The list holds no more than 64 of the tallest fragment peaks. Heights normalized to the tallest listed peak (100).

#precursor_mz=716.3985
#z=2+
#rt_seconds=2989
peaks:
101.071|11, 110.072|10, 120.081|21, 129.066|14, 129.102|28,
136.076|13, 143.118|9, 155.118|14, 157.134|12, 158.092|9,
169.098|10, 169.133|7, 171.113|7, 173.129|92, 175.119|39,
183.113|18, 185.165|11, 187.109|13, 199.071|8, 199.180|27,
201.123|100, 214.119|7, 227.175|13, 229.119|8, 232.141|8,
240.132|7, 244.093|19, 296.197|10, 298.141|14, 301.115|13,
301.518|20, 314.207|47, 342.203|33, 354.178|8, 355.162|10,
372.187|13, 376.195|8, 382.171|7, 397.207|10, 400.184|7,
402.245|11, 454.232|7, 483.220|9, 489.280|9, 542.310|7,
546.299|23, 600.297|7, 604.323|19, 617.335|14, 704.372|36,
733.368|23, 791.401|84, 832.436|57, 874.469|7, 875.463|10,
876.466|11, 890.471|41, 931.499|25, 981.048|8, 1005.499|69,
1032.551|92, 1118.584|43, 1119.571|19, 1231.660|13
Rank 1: SILLDVSSAGLSNR
Confidence: confident
PTMs: none; Formula: C60H106N18O22; Theoretical neutral mass: 1430.7729 Da; Matched intensity: 59%; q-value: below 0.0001; Source protein: Thymidylate kinase (tmk, A0ABY6IA16); Protein positions: 569-582; Order not fixed by the main ion series: S1-I2, S12-N13
Assignments:
101.071  internal AG-28
129.066  internal AG
143.118  internal GL-28
158.092  y1-17
169.098  internal VS-18
171.113  internal GL
173.129  a2
175.119  y1
183.113  b2-18
187.109  internal VS
199.180  internal IL-28
201.123  b2
227.175  internal IL
229.119  internal LD
296.197  b3-18
314.207  b3
342.203  internal LLD
372.187  internal GLSN
376.195  y3
489.280  y4
542.310  b5
546.299  y5
617.335  y6
704.372  y7
791.401  y8
890.471  y9
1005.499  y10
1118.584  y11
1231.660  y12

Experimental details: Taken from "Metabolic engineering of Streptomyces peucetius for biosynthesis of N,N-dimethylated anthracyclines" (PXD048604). Sampled organism(s): Streptomyces peucetius subsp. caesius. Peptides were generated by digestion with trypsin. Instrument: Q Exactive HF; fragmentation: HCD.